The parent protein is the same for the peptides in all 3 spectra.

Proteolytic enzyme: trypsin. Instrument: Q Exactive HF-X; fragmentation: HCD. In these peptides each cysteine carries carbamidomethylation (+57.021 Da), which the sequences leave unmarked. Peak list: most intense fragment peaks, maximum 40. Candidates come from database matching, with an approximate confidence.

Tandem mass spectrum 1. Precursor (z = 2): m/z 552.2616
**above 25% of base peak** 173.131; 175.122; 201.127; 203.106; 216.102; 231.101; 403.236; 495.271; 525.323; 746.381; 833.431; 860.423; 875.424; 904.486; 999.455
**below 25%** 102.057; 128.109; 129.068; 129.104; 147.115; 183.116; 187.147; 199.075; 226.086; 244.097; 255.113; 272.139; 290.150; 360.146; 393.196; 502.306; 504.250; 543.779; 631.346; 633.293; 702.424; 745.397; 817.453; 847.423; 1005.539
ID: NEDNEVIDR, very high
Peak assignments: {"860.42": "y7+", "175.12": "y1+", "403.24": "y3+", "216.10": "a2+", "244.10": "b2+", "745.40": "y6+", "502.31": "y4+", "272.14": "y2-H2O+", "226.09": "b2-H2O+", "290.15": "y2+", "102.06": "imm(E)", "631.35": "y5+"}
Likely interfering peptide: VTSDTQAAALK [z=2] - y1+ 147.12, b2+ 201.13, y7+ 702.42, y8+ 817.45, y9+ 904.49, y10+ 1005.54

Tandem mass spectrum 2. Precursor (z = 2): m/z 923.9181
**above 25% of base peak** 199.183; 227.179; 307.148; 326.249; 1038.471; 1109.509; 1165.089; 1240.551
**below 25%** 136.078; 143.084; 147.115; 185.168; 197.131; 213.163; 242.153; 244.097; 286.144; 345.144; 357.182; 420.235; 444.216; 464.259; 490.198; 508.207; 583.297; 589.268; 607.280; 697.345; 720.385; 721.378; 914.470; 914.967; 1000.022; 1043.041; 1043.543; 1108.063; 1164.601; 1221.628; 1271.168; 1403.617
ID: AAVDSYMADPENYICK, very high
Peak assignments: {"1109.51": "y9+", "1240.55": "y10+", "1038.47": "y8+", "307.15": "y2+", "357.18": "b4+", "143.08": "b2+", "420.24": "y3+", "286.14": "int. AVD", "242.15": "b3+", "136.08": "imm(Y)", "147.12": "y1+", "1403.62": "y11+", "589.27": "b6-H2O+", "583.30": "y4+", "444.22": "b5+", "697.35": "y5+", "607.28": "b6+"}

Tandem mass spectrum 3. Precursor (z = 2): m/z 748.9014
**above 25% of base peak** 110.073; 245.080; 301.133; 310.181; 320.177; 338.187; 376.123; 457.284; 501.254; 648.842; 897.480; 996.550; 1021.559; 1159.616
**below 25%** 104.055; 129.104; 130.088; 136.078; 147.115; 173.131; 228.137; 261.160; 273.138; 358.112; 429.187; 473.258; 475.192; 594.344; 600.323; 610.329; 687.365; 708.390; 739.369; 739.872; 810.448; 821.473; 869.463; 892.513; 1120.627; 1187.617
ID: SIHYVSTVSNVYK, very high
Peak assignments: {"338.19": "b3+", "648.84": "y11++", "110.07": "imm(H)", "996.55": "y9+", "1159.62": "y10+", "897.48": "y8+", "501.25": "b4+", "310.18": "y2+", "320.18": "b3-H2O+", "301.13": "int. HY", "147.12": "y1+", "600.32": "b5+", "173.13": "a2+", "129.10": "y1-H2O+", "136.08": "imm(Y)", "610.33": "y5+", "273.14": "int. HY-CO", "130.09": "y1-NH3+", "473.26": "a4+", "810.45": "y7+", "1187.62": "b11+", "869.46": "b8-H2O+"}
Likely interfering peptide: EDMVEAINHPVNK [z=2] - b2+ 245.08, y2+ 261.16, b3+ 376.12, y4+ 457.28, b4+ 475.19, y5+ 594.34, y6+ 708.39, y7+ 821.47, y8+ 892.51, y9+ 1021.56, y10+ 1120.63

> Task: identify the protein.
Collagenase-like protease (yrrO, A0A1D2LTC6, Brochothrix thermosphacta).

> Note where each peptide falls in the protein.
SIHYVSTVSNVYK (260-272), AAVDSYMADPENYICK (273-288), NEDNEVIDR (377-385).

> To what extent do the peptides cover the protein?
Coverage by residue: 38 of 411 (9%).